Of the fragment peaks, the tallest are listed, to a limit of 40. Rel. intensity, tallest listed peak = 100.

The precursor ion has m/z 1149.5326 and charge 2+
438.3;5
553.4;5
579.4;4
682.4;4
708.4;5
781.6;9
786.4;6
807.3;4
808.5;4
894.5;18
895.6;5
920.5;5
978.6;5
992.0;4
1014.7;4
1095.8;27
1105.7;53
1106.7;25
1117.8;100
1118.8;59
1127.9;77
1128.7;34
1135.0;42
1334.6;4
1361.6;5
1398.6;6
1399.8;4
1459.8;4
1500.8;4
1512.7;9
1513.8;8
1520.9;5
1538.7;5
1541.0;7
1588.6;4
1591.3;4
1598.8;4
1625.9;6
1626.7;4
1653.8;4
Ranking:
  [Delta:H(2)C(2)]-TSQNSELNNM[Oxidation]QDLVEDYKK	35%
  none of these	65%
Precursor neutral mass: 2297.051 Da
What each peak is:
ion	m/z
y7	894.5
y12	1512.7
y6	781.6
y12 M+1	1513.8
y11	1398.6
y13	1625.9
b7	786.4
y4	553.4
y7 M+1	895.6
y3	438.3
y16 2+	978.6
b9	1014.7
y11 M+1	1399.8
b13-NH3	1500.8
y5	682.4
b14-H2O	1598.8
y13 M+1	1626.7

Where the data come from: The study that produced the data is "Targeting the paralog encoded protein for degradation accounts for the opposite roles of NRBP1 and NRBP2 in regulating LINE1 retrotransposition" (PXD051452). The sample was taken from Homo sapiens. Conditions of this sample: strain: MCF-7; material: cells; extract: immunoprecipitate, in-gel trypsin digest. Cleavage enzyme: trypsin. Fragments were measured at unit resolution, so match them within 0.5 m/z.